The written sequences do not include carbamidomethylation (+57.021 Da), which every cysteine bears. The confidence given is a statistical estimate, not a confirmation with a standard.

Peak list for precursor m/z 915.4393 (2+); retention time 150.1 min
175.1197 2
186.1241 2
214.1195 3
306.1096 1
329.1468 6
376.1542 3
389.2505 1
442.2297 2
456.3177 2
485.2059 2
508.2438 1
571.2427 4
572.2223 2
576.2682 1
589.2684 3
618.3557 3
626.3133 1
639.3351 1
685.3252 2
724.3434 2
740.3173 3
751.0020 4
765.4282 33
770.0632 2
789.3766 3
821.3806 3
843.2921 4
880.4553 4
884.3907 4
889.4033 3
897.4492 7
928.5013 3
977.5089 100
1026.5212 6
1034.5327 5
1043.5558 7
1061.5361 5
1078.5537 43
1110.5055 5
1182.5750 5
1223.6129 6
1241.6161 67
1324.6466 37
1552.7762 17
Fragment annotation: 175.1197 is y1, 389.2505 is y3, 618.3557 is y6, 765.4282 is y7, 880.4553 is y8, 977.5089 is y9, 1078.5537 is y10, 1241.6161 is y11, 214.1195 is b2, 329.1468 is b3, 442.2297 is b4, 589.2684 is b5, 1061.5361 is y10-NH3, 1223.6129 is y11-H2O, 1552.7762 is y14-CH4SO, 789.3766 is b7-CH4SO, 186.1241 is a2, 376.1542 is internal DLM(+15.99)
Interpretation: NVDLM(+15.99)YTPDFGATITR
Estimated confidence: 99%
Other possibilities: nothing close
Mods: oxidation on M5
Molecular formula: C80H124N20O27S
Mass error: -1.4 ppm
Cleavages seen: 11 of 15
Precursor neutral mass: 1828.864 Da

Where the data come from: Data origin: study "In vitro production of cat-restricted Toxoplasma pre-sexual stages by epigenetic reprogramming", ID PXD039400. Organisms in this study: Homo sapiens and Toxoplasma gondii RH. Conditions of this sample: strain: RH AP2XII-1 mAID / AP2XI-2 mAID; material: infected human foreskin fibroblast cells; genotype: AP2XII-1 and AP2XI-2 conditional double knockdown (auxin-inducible degron); treatment: indole-3-acetic acid (AP2 depletion); time: 48 h; medium: DMEM with 10% fetal bovine serum. The digesting enzyme was trypsin. Data were collected on Q Exactive HF.